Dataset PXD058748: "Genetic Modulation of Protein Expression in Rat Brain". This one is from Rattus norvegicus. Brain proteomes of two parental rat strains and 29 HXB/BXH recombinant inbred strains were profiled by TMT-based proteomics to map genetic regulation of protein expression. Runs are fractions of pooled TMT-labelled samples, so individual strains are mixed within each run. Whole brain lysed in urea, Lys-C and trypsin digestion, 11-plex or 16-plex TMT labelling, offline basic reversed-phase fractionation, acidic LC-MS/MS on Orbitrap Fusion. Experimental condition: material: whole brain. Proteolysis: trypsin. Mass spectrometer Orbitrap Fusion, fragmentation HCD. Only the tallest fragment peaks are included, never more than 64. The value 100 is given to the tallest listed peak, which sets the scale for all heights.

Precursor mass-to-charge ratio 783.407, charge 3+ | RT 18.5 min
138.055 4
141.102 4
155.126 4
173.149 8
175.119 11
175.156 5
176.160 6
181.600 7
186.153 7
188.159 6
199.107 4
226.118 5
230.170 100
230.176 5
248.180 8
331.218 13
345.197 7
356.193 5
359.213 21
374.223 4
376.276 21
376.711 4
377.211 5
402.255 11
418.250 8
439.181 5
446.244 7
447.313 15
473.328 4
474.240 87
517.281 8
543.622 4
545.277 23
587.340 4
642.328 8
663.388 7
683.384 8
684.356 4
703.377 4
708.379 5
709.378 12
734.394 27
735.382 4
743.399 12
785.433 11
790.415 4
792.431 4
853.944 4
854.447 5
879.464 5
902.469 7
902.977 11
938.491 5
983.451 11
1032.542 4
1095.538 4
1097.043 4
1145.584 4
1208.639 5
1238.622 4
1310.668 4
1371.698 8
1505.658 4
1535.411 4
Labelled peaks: 230.170 whole tag, 474.240 b2, 545.277 b3, 359.213 b1, 376.276 y1, 447.313 y2, 331.218 a1, 902.977 y12^2 isotope, 983.451 b7, 683.384 y8^2, 517.281 a3, 642.328 b4, 902.469 y12^2, 663.388 y4, 446.244 a2, 439.181 int. PPED, 879.464 y6, 854.447 y11^2 isotope, 735.382 b9^2, 853.944 y11^2, 792.431 y5
Peptide: [TMT6plex]-EDAPPEDK[TMT6plex]ESESEAK[TMT6plex] (prob. 99%)
Modified residues: a TMT 6/10/11-plex tag on the N-terminus, a TMT 6/10/11-plex tag on K8 and a TMT 6/10/11-plex tag on K15; Theoretical neutral mass: 2347.2000 Da; From protein: Phosphatidate cytidylyltransferase 2 (Cds2, Q91XU8); Position in protein: 11-25